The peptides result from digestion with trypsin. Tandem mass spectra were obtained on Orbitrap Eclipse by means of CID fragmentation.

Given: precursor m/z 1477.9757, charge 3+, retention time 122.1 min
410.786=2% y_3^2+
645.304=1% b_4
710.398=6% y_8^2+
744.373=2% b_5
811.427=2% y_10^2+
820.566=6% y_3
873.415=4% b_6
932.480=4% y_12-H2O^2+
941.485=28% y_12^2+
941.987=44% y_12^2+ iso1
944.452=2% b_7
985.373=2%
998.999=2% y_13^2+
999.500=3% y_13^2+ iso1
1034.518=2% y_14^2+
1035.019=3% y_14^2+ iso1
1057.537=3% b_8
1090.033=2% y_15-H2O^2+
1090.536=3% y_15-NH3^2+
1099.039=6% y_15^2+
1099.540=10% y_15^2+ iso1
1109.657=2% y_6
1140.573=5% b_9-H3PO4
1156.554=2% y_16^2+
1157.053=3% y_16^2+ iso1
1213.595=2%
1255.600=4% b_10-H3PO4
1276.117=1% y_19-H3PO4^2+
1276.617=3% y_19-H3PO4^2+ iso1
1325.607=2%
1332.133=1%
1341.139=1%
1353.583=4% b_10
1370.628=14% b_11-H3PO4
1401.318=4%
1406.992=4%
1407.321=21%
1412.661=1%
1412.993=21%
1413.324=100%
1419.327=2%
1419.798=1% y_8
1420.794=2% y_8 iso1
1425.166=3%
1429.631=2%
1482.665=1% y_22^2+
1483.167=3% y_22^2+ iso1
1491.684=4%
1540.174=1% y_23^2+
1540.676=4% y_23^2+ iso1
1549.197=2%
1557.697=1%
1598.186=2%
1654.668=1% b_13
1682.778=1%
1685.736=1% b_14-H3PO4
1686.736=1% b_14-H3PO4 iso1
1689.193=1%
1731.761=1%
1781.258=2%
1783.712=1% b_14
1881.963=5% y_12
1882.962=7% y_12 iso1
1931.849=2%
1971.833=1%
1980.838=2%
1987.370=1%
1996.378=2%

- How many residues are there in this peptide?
  The peptide is 33 residues long.

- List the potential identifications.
  [TMT6plex]-DEGNVEALT[Phospho]DDGEEGS[Phospho]IDEADPYSDYFSSDSK[TMT6plex]K[TMT6plex] (near certain, 99%)